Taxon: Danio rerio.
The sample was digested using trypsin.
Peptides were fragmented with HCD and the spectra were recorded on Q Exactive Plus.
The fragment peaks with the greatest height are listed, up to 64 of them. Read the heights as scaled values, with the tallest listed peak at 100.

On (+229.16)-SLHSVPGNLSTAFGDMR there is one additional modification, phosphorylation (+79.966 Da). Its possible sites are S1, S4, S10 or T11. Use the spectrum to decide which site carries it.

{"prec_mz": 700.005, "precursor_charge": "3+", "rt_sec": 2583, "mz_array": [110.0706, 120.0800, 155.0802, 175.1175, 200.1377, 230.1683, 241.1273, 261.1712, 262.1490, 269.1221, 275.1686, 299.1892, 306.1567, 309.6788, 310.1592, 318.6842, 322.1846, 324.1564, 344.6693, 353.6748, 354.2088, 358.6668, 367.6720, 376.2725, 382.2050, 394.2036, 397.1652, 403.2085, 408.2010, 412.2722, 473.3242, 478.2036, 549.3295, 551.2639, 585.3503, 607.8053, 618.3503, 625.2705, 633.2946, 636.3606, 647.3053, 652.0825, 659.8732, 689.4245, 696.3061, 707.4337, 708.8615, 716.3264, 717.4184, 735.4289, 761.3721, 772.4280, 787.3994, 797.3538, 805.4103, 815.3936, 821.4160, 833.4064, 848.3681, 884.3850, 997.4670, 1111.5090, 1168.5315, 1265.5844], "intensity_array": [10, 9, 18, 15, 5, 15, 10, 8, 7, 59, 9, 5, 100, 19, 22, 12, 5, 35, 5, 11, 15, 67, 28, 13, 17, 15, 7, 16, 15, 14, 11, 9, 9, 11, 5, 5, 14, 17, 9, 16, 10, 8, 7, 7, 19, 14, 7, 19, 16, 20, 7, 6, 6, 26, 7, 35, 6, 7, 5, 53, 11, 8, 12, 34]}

Judged by b3^2 at 324.1564, b1 at 397.1652 and b3 at 647.3053, the fit is to S1 and not to S4. The ions b3^2 at 324.1564, y8 at 884.3850 and y12 at 1265.5844 fit S1 and not S10. The modification must be on S1, not on T11, to fit b3^2 at 324.1564, y8 at 884.3850 and y12 at 1265.5844. site: S1 | peptide: (+229.16)-S(+79.97)LHSVPGNLSTAFGDMR.

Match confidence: firm
Peak identities: 110.0706 is immonium H, 120.0800 is immonium F, 155.0802 is internal PG, 175.1175 is y1, 230.1683 is cleaved tag, 269.1221 is internal PGN, 275.1686 is b3-H3PO4^2, 306.1567 is y2, 318.6842 is b4-H3PO4^2, 324.1564 is b3^2, 358.6668 is b4-H2O^2, 367.6720 is b4^2, 382.2050 is internal PGNL, 397.1652 is b1, 408.2010 is b5-H2O^2, 412.2722 is b2-H3PO4, 478.2036 is y4, 549.3295 is b3-H3PO4, 551.2639 is b8^2, 607.8053 is b9^2, 625.2705 is y5, 633.2946 is y12^2, 636.3606 is b4-H3PO4, 647.3053 is b3, 696.3061 is y6, 716.3264 is b4-H2O, 735.4289 is b5-H3PO4, 797.3538 is y7, 805.4103 is a5, 815.3936 is b5-H2O, 833.4064 is b5, 884.3850 is y8, 997.4670 is y9, 1111.5090 is y10, 1168.5315 is y11, 1265.5844 is y12